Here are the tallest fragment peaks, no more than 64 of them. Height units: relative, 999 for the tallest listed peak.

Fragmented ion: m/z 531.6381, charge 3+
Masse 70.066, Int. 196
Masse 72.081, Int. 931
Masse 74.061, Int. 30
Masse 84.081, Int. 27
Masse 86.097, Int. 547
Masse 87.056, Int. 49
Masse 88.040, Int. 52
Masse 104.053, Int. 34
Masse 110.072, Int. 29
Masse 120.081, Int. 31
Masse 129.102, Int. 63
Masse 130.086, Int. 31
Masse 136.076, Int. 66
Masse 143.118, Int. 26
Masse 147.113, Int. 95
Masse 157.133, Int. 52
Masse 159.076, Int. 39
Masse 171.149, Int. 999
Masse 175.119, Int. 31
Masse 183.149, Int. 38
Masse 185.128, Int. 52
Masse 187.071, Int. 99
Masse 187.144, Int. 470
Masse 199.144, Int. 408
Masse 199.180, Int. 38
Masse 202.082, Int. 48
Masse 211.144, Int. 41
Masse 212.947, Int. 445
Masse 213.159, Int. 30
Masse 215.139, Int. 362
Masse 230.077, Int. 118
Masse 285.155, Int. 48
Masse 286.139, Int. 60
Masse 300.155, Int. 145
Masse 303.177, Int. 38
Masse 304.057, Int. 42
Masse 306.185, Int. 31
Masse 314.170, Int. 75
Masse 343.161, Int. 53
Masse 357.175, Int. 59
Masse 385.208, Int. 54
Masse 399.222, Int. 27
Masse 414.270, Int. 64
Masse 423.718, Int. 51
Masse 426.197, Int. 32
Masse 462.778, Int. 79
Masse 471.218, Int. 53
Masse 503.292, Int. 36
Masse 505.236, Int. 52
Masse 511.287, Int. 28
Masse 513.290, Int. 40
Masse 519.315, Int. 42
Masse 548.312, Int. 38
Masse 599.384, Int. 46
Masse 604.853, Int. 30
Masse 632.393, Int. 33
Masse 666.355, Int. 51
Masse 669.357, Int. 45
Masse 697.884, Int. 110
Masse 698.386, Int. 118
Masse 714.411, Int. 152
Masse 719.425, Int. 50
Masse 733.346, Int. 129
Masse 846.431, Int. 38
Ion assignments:
  147.113 y1+
  74.061 y1++
  414.270 y4+
  599.384 y6+
  714.411 y7+
  462.778 y9++
  548.312 y11++
  604.853 y12++
  697.884 y14++
  199.144 b2+
  314.170 b3+
  385.208 b4+
  669.357 b7+
  129.102 y1-H2O+
  130.086 y1-NH3+
  511.287 y10-NH3++
  171.149 a2+
  157.133 int(AL-CO)
  159.076 int(DA-CO)
  183.149 int(PI-CO)
  185.128 int(AL)
  187.071 int(DA)
  211.144 int(PI)
  285.155 int(LGN)
  286.139 int(VDA)
  300.155 int(DAL)
  357.175 int(DALG)
  399.222 int(VDAL)
  70.066 P immonium
  72.081 V immonium
  84.081 K-NH3 immonium
  86.097 L/I immonium
  87.056 N immonium
  88.040 D immonium
  698.386 y14++ isotope
ID: VVDALGNPIDGKGPIK
Reliability: firm
Modifications: none | Molecular formula: C71H121N19O22 | Mass error: -0.6 ppm | Matched intensity: 66% | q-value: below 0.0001 | Taxon: Cryptococcus neoformans | Precursor neutral mass: 1591.892 Da
Probably mixed in: NDLSITGTLK [z=2] - b2+ 230.077, b3+ 343.161, y5+ 519.315, y6+ 632.393, y7+ 719.425

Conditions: Derived from Cryptococcus neoformans VNI. Sample details: strain: clinical isolate 2807 (VNI); material: cytoplasmic protein extract of yeast cells; medium: minimal medium. The protein sample was treated with trypsin for digestion. Instrument = Q Exactive HF.